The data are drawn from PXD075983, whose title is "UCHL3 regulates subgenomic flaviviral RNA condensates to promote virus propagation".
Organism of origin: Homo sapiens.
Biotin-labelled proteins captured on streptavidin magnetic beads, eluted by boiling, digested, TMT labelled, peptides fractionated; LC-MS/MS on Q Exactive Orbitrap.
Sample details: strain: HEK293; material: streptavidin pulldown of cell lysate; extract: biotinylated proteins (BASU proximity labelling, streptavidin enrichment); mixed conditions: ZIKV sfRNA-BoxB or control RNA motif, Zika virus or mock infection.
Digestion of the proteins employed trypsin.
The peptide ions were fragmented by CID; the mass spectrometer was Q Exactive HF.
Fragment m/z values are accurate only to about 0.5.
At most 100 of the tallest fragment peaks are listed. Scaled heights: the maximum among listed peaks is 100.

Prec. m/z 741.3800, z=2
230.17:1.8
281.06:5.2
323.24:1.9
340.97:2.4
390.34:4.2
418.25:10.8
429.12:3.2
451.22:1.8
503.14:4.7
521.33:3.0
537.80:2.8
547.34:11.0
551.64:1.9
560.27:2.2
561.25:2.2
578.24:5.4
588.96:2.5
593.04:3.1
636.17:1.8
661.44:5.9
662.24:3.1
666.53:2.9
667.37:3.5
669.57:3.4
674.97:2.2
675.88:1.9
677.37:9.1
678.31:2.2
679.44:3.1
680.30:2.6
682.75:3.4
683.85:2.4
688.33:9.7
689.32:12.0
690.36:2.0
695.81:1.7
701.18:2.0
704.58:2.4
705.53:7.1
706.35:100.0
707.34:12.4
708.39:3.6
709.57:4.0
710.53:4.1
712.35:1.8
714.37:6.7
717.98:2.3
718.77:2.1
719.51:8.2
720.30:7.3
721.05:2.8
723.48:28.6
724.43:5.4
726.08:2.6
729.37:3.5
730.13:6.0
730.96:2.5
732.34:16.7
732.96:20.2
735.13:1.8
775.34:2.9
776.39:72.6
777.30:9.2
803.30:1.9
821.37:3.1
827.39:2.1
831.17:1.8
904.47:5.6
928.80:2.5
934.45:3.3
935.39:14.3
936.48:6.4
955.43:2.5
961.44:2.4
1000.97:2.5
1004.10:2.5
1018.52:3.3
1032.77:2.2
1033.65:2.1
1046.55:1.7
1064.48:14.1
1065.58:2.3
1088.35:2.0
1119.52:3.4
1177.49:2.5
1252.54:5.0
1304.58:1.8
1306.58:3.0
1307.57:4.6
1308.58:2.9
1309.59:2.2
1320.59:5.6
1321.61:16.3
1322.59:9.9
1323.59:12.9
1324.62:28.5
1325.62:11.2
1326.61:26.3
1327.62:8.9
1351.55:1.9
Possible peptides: {"[TMTpro]-LENDQGGTTSR": "very strong"}
Modifications: a TMTpro tag on the N-terminus
Elemental formula: C53[13C]7H101N17[15N]2O24
Cleavages seen: 9 of 10
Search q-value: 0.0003
Species: Homo sapiens
Neutral mass: 1480.745 Da
Residues whose order the peaks leave open: T9-S10
Fragment matches: y7+ at 706.35, b4+ at 776.39, p-H2O++ at 732.34, y9+ at 935.39, y10+ at 1064.48, y7+ isotope at 707.34, y7-NH3+ at 689.32, b2+ at 547.34, b1+ at 418.25, y7-H2O+ at 688.33, b4+ isotope at 777.30, y9+ isotope at 936.48, b3+ at 661.44, b5+ at 904.47, y6+ at 578.24, b10+ at 1307.57, a1+ at 390.34, b8+ at 1119.52, b7+ at 1018.52, y8+ at 821.37, b3+ isotope at 662.24, y5+ at 521.33, b10+ isotope at 1308.58, b6+ at 961.44, y10+ isotope at 1065.58, y6-H2O+ at 560.27, y7-NH3+ isotope at 690.36